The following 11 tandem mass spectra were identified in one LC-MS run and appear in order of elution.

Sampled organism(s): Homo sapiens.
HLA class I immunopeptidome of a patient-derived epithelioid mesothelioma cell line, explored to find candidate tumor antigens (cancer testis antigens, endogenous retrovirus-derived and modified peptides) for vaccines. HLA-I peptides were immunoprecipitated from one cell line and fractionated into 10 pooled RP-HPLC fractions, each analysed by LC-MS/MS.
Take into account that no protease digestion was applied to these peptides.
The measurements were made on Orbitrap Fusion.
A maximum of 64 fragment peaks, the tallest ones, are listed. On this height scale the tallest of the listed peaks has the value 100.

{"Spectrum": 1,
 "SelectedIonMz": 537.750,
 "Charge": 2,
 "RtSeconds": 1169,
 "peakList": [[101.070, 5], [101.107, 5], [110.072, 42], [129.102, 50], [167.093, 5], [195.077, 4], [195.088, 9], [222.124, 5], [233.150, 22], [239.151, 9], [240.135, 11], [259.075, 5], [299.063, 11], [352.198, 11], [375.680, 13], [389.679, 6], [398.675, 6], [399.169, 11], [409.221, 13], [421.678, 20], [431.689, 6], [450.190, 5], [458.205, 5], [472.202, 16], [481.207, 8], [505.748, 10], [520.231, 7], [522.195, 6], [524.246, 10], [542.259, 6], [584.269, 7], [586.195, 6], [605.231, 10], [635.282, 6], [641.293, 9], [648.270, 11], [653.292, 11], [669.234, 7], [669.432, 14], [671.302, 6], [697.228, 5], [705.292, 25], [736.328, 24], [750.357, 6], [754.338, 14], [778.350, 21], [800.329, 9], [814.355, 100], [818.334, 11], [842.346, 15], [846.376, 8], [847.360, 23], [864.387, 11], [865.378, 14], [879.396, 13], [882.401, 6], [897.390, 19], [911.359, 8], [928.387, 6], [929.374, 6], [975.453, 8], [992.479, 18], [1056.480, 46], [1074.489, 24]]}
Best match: KQM[Oxidation]EDGHTL
Match probability: 99%
Next best: none in contention
Modified residues: oxidation on M3 | Share of listed intensity explained: 54% | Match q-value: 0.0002 | Precursor neutral mass: 1073.485 Da
Explained peaks: 233.150 is y(2); 542.259 is y(5); 671.302 is y(6); 818.334 is y(7); 648.270 is b(5); 705.292 is b(6); 842.346 is b(7); 421.678 is b(7)++; 472.202 is b(8)++; 352.198 is y(3)-H2O; 409.221 is y(4)-H2O; 524.246 is y(5)-H2O; 653.292 is y(6)-H2O; 754.338 is y(7)-CH4SO; 800.329 is y(7)-H2O; 882.401 is y(8)-CH4SO; 928.387 is y(8)-H2O; 929.374 is y(8)-NH3; 239.151 is b(2)-H2O; 240.135 is b(2)-NH3; 584.269 is b(5)-CH4SO; 641.293 is b(6)-CH4SO; 778.350 is b(7)-CH4SO; 879.396 is b(8)-CH4SO; 101.107 is a(1); 814.355 is a(7); 505.748 is precursor-CH4SO++; 1074.489 is precursor; 101.070 is imm. Q; 110.072 is imm. H

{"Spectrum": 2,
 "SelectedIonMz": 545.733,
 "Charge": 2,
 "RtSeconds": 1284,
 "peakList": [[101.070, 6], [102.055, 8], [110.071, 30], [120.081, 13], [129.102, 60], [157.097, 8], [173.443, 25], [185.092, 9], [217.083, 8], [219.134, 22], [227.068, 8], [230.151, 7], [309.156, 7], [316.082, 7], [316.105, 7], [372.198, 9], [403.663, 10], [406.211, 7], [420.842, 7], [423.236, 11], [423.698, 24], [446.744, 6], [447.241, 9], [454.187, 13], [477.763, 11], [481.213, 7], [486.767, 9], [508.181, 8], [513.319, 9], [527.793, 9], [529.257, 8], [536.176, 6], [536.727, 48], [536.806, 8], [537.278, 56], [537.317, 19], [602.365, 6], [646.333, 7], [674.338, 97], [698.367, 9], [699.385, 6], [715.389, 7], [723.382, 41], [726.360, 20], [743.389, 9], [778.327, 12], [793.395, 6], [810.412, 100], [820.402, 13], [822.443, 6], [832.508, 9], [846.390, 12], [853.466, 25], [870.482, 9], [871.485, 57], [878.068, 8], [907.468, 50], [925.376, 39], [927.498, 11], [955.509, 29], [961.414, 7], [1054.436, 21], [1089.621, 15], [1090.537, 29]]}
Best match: EDGDHNRTF
Match probability: 99%
Next best: none in contention
Modified residues: none | Share of listed intensity explained: 35% | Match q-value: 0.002 | Precursor neutral mass: 1089.451 Da
Explained peaks: 423.236 is y(3); 537.278 is y(4); 674.338 is y(5); 846.390 is y(7); 423.698 is y(7)++; 961.414 is y(8); 481.213 is y(8)++; 925.376 is b(8); 406.211 is y(3)-NH3; 227.068 is b(2)-H2O; 536.176 is b(5)-H2O; 403.663 is b(7)-H2O++; 454.187 is b(8)-H2O++; 102.055 is a(1); 217.083 is a(2); 536.727 is precursor-H2O++; 372.198 is internal NRT; 110.071 is imm. H; 120.081 is imm. F

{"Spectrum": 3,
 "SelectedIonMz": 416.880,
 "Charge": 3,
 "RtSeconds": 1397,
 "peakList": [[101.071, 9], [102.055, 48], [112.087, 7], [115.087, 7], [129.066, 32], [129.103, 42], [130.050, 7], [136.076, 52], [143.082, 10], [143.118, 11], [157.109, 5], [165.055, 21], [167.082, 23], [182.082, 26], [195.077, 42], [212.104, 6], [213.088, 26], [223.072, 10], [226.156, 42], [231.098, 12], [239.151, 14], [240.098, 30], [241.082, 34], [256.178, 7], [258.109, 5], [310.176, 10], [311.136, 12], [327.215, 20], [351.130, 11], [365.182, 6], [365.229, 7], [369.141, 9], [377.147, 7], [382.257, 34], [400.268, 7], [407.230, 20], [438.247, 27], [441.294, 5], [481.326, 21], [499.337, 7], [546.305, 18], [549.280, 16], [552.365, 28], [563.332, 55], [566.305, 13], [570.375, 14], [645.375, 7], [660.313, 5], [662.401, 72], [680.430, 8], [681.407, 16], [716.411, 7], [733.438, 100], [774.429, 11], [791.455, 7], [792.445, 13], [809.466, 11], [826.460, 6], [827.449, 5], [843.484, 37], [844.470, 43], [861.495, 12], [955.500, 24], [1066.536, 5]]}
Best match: EEEQAVRPKY
Match probability: 99%
Next best: none in contention
Modified residues: none | Share of listed intensity explained: 55% | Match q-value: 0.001 | Precursor neutral mass: 1247.618 Da
Explained peaks: 182.082 is y(1); 310.176 is y(2); 407.230 is y(3); 563.332 is y(4); 662.401 is y(5); 733.438 is y(6); 861.495 is y(7); 546.305 is y(4)-NH3; 645.375 is y(5)-NH3; 716.411 is y(6)-NH3; 844.470 is y(7)-NH3; 241.082 is b(2)-H2O; 102.055 is a(1); 231.098 is a(2); 226.156 is internal PK; 240.098 is internal EQ-H2O; 256.178 is internal VR; 258.109 is internal EQ; 327.215 is internal AVR; 382.257 is internal RPK; 481.326 is internal VRPK; 101.071 is imm. Q; 112.087 is imm. R-NH3; 136.076 is imm. Y

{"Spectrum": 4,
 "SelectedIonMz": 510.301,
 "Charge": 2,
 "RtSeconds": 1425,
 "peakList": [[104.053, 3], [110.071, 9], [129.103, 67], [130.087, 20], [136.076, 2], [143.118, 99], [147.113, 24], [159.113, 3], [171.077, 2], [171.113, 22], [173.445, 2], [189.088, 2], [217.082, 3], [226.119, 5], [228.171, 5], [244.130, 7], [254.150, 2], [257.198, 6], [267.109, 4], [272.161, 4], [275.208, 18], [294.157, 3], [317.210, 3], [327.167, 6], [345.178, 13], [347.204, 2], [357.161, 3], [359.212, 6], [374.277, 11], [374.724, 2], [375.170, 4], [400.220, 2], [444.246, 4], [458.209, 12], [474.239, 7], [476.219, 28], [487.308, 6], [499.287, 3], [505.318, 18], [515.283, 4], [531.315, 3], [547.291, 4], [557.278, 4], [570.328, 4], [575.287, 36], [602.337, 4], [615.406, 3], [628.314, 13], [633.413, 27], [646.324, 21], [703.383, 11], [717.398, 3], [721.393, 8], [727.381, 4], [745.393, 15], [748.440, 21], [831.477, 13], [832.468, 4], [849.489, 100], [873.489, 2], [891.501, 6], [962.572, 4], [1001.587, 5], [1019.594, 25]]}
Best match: GITDKMVKK
Match probability: 99%
Next best: none in contention
Modified residues: none | Share of listed intensity explained: 82% | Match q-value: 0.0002 | Precursor neutral mass: 1018.587 Da
Explained peaks: 147.113 is y(1); 275.208 is y(2); 374.277 is y(3); 505.318 is y(4); 633.413 is y(5); 317.210 is y(5)++; 748.440 is y(6); 374.724 is y(6)++; 849.489 is y(7); 962.572 is y(8); 171.113 is b(2); 272.161 is b(3); 515.283 is b(5); 646.324 is b(6); 745.393 is b(7); 873.489 is b(8); 129.103 is y(1)-H2O; 130.087 is y(1)-NH3; 257.198 is y(2)-H2O; 487.308 is y(4)-H2O; 831.477 is y(7)-H2O; 832.468 is y(7)-NH3; 254.150 is b(3)-H2O; 628.314 is b(6)-H2O; 727.381 is b(7)-H2O; 143.118 is a(2); 717.398 is a(7); 1019.594 is precursor; 189.088 is internal TD-CO; 217.082 is internal TD; 228.171 is internal VK; 244.130 is internal DK; 327.167 is internal TDK-H2O; 345.178 is internal TDK; 359.212 is internal KMV; 375.170 is internal DKM; 474.239 is internal DKMV; 476.219 is internal TDKM; 104.053 is imm. M

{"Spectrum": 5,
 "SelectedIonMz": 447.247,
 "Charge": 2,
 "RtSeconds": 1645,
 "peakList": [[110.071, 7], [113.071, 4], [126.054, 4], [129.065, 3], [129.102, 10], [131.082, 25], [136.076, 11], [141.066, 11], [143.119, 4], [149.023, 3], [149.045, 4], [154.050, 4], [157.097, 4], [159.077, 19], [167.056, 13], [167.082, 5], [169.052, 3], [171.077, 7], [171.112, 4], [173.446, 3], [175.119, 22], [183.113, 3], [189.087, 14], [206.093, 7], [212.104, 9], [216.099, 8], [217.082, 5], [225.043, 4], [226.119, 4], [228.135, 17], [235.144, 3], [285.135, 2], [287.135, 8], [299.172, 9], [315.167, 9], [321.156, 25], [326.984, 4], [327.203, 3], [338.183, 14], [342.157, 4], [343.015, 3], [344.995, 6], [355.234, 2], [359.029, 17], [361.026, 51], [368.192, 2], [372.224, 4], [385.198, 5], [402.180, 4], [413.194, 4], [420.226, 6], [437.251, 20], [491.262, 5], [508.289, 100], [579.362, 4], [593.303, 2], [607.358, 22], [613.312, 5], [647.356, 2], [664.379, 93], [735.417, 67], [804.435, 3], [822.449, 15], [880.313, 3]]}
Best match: ASAGVAVYR
Match probability: 99%
Next best: none in contention
Modified residues: none | Share of listed intensity explained: 72% | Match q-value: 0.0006 | Precursor neutral mass: 892.479 Da
Explained peaks: 175.119 is y(1); 338.183 is y(2); 437.251 is y(3); 508.289 is y(4); 607.358 is y(5); 664.379 is y(6); 735.417 is y(7); 822.449 is y(8); 159.077 is b(2); 287.135 is b(4); 321.156 is y(2)-NH3; 420.226 is y(3)-NH3; 491.262 is y(4)-NH3; 647.356 is y(6)-NH3; 804.435 is y(8)-H2O; 141.066 is b(2)-H2O; 212.104 is b(3)-H2O; 368.192 is b(5)-H2O; 131.082 is a(2); 129.065 is internal AG; 129.102 is internal GV-CO; 143.119 is internal VA-CO; 157.097 is internal GV; 171.112 is internal VA; 216.099 is internal SAG; 228.135 is internal AGV; 299.172 is internal AGVA; 315.167 is internal SAGV; 327.203 is internal GVAV; 136.076 is imm. Y

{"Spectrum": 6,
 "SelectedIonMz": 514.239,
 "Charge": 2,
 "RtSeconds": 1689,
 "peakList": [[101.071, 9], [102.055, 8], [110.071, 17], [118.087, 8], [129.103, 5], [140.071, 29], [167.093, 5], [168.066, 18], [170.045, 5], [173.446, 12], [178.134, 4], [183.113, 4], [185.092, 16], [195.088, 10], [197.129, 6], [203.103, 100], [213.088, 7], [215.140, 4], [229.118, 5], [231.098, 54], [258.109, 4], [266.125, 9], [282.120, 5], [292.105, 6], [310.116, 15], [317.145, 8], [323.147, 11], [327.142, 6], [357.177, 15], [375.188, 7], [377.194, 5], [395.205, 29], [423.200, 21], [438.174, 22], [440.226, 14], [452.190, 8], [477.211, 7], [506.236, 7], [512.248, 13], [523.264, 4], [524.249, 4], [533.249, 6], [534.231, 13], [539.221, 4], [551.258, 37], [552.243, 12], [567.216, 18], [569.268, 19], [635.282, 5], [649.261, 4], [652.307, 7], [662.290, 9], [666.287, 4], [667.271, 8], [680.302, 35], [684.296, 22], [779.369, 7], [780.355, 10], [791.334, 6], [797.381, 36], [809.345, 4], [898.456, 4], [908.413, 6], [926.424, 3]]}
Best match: TELDGHQEV
Match probability: 99%
Next best: none in contention
Modified residues: none | Share of listed intensity explained: 63% | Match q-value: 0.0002 | Precursor neutral mass: 1026.463 Da
Explained peaks: 118.087 is y(1); 375.188 is y(3); 512.248 is y(4); 569.268 is y(5); 684.296 is y(6); 797.381 is y(7); 926.424 is y(8); 231.098 is b(2); 229.118 is y(2)-H2O; 357.177 is y(3)-H2O; 551.258 is y(5)-H2O; 552.243 is y(5)-NH3; 666.287 is y(6)-H2O; 667.271 is y(6)-NH3; 779.369 is y(7)-H2O; 780.355 is y(7)-NH3; 908.413 is y(8)-H2O; 213.088 is b(2)-H2O; 635.282 is b(6)-H2O; 203.103 is a(2); 167.093 is internal GH-CO; 195.088 is internal GH; 258.109 is internal QE; 266.125 is internal HQ; 310.116 is internal DGH; 323.147 is internal GHQ; 423.200 is internal LDGH; 438.174 is internal DGHQ; 452.190 is internal GHQE; 101.071 is imm. Q; 102.055 is imm. E; 110.071 is imm. H

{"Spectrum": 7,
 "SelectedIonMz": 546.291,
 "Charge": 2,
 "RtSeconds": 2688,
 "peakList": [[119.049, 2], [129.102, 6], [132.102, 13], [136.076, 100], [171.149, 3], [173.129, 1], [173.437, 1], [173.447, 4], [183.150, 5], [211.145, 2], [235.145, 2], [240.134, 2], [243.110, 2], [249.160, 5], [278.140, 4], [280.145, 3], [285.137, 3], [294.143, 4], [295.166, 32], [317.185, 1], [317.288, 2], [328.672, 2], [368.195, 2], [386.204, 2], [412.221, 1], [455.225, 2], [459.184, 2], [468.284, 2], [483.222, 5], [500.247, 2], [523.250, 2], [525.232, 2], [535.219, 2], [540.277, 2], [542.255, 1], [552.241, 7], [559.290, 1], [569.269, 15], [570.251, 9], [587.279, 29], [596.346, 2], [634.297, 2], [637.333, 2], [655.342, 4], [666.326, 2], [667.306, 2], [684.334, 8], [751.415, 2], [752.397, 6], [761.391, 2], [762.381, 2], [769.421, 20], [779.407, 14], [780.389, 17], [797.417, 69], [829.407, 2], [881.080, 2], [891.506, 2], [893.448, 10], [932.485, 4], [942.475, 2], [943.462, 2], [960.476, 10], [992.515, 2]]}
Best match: KEQNSPIYI
Match probability: 99%
Next best: none in contention
Modified residues: none | Share of listed intensity explained: 80% | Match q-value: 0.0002 | Precursor neutral mass: 1090.567 Da
Explained peaks: 132.102 is y(1); 295.166 is y(2); 386.204 is b(3); 500.247 is b(4); 587.279 is b(5); 294.143 is b(5)++; 684.334 is b(6); 797.417 is b(7); 960.476 is b(8); 240.134 is b(2)-H2O; 368.195 is b(3)-H2O; 483.222 is b(4)-NH3; 569.269 is b(5)-H2O; 570.251 is b(5)-NH3; 285.137 is b(5)-H2O++; 666.326 is b(6)-H2O; 667.306 is b(6)-NH3; 779.407 is b(7)-H2O; 780.389 is b(7)-NH3; 942.475 is b(8)-H2O; 943.462 is b(8)-NH3; 769.421 is a(7); 932.485 is a(8); 183.150 is internal PI-CO; 211.145 is internal PI; 243.110 is internal QN; 412.221 is internal NSPI; 459.184 is internal EQNS; 136.076 is imm. Y

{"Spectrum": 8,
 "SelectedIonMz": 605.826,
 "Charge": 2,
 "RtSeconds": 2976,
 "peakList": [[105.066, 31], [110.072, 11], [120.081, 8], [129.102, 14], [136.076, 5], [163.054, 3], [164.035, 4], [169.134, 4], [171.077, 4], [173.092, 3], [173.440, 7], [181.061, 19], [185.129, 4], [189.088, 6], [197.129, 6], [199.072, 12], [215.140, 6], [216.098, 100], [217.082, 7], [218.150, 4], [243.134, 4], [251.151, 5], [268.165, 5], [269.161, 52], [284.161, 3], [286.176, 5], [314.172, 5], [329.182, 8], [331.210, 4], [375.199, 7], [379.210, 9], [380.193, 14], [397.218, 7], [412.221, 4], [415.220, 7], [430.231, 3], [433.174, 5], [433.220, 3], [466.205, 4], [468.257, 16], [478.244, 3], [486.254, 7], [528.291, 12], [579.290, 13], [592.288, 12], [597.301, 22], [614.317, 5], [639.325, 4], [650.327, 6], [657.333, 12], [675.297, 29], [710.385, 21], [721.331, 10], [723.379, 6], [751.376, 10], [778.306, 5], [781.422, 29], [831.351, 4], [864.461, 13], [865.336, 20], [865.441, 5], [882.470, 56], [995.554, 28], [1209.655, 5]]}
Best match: SQITAIEAQHL
Match probability: 99%
Next best: none in contention
Modified residues: none | Share of listed intensity explained: 63% | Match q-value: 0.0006 | Precursor neutral mass: 1209.637 Da
Explained peaks: 269.161 is y(2); 397.218 is y(3); 468.257 is y(4); 597.301 is y(5); 710.385 is y(6); 781.422 is y(7); 882.470 is y(8); 995.554 is y(9); 216.098 is b(2); 329.182 is b(3); 430.231 is b(4); 251.151 is y(2)-H2O; 379.210 is y(3)-H2O; 380.193 is y(3)-NH3; 579.290 is y(5)-H2O; 864.461 is y(8)-H2O; 865.441 is y(8)-NH3; 199.072 is b(2)-NH3; 412.221 is b(4)-H2O; 173.092 is internal TA; 185.129 is internal AI; 197.129 is internal IT-H2O; 215.140 is internal IT; 243.134 is internal IE; 268.165 is internal ITA-H2O; 286.176 is internal ITA; 314.172 is internal AIE; 415.220 is internal TAIE; 466.205 is internal EAQH; 110.072 is imm. H

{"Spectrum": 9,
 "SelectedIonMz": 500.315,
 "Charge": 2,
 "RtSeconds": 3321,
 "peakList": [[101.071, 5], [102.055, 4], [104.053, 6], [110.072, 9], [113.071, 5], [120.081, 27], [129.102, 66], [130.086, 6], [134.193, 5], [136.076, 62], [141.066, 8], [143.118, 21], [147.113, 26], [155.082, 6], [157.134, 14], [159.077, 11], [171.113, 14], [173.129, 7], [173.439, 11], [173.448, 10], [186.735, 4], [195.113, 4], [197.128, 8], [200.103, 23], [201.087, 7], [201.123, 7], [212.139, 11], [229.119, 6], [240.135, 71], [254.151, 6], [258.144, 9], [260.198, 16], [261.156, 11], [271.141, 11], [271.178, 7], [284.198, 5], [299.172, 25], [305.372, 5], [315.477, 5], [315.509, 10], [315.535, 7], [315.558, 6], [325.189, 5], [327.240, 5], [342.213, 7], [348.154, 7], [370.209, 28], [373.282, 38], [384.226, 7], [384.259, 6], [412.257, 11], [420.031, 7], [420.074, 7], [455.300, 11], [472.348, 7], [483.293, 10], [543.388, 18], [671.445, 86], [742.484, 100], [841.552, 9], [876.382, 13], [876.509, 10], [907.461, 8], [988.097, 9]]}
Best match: GTVAGAAVLLK
Match probability: 99%
Next best: none in contention
Modified residues: none | Share of listed intensity explained: 59% | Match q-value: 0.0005 | Precursor neutral mass: 998.615 Da
Explained peaks: 147.113 is y(1); 260.198 is y(2); 373.282 is y(3); 472.348 is y(4); 543.388 is y(5); 671.445 is y(7); 742.484 is y(8); 841.552 is y(9); 159.077 is b(2); 258.144 is b(3); 129.102 is y(1)-H2O; 130.086 is y(1)-NH3; 141.066 is b(2)-H2O; 240.135 is b(3)-H2O; 143.118 is internal VA-CO; 171.113 is internal VA; 173.129 is internal TV-CO; 200.103 is internal AGA; 201.123 is internal TV; 271.141 is internal AGAA; 284.198 is internal AVL; 299.172 is internal VAGA

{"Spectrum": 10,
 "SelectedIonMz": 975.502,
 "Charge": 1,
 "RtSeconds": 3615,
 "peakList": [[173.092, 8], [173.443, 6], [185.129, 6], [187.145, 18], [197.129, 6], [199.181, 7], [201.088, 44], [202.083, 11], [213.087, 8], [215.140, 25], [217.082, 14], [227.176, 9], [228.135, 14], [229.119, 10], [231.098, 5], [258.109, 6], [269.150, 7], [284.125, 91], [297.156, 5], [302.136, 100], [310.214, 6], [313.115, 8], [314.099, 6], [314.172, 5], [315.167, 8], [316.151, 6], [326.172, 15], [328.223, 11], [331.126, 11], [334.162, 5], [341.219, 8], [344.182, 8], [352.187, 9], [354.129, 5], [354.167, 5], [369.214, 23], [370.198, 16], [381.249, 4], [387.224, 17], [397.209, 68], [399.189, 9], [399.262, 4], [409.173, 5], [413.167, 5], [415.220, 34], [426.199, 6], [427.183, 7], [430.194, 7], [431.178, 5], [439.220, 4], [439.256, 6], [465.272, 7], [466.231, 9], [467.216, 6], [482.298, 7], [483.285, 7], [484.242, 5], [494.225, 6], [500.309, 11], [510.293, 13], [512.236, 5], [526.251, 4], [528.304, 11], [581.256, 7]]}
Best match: AETLLNSEV
Match probability: 99%
Next best: none in contention
Modified residues: none | Share of listed intensity explained: 50% | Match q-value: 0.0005 | Precursor neutral mass: 974.495 Da
Explained peaks: 334.162 is y(3); 201.088 is b(2); 302.136 is b(3); 415.220 is b(4); 528.304 is b(5); 229.119 is y(2)-H2O; 316.151 is y(3)-H2O; 430.194 is y(4)-H2O; 431.178 is y(4)-NH3; 397.209 is b(4)-H2O; 510.293 is b(5)-H2O; 173.092 is a(2); 387.224 is a(4); 500.309 is a(5); 297.156 is internal LNS-H2O; 310.214 is internal TLL-H2O; 313.115 is internal NSE-H2O; 315.167 is internal LNS; 326.172 is internal ETL-H2O; 328.223 is internal TLL; 331.126 is internal NSE; 341.219 is internal LLN; 344.182 is internal ETL

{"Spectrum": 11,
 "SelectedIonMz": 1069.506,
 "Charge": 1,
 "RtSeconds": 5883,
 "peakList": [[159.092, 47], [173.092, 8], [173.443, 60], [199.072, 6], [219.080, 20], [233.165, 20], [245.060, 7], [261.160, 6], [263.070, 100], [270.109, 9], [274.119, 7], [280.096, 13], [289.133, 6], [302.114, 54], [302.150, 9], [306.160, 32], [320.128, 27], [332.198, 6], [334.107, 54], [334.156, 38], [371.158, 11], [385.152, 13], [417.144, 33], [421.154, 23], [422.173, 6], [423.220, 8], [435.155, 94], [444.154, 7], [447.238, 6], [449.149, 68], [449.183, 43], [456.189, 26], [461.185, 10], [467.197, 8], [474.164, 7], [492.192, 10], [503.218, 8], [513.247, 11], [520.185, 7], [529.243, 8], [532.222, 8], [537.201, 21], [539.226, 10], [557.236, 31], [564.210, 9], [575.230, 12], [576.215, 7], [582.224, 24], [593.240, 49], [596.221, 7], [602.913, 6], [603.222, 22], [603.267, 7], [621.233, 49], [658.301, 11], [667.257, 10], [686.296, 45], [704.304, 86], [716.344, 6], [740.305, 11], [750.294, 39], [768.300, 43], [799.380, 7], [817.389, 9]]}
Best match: TAM[Oxidation]DWFIAV
Match probability: 99%
Next best: none in contention
Modified residues: oxidation on M3 | Share of listed intensity explained: 51% | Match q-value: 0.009 | Precursor neutral mass: 1068.499 Da
Explained peaks: 173.092 is b(2); 320.128 is b(3); 435.155 is b(4); 621.233 is b(5); 768.300 is b(6); 371.158 is b(4)-CH4SO; 417.144 is b(4)-H2O; 557.236 is b(5)-CH4SO; 603.222 is b(5)-H2O; 704.304 is b(6)-CH4SO; 750.294 is b(6)-H2O; 817.389 is b(7)-CH4SO; 593.240 is a(5); 740.305 is a(6); 332.198 is internal FIA; 334.107 is internal AM[Oxidation]D; 447.238 is internal WFI; 449.149 is internal M[Oxidation]DW; 449.183 is internal DWF; 520.185 is internal AM[Oxidation]DW; 596.221 is internal M[Oxidation]DWF; 159.092 is imm. W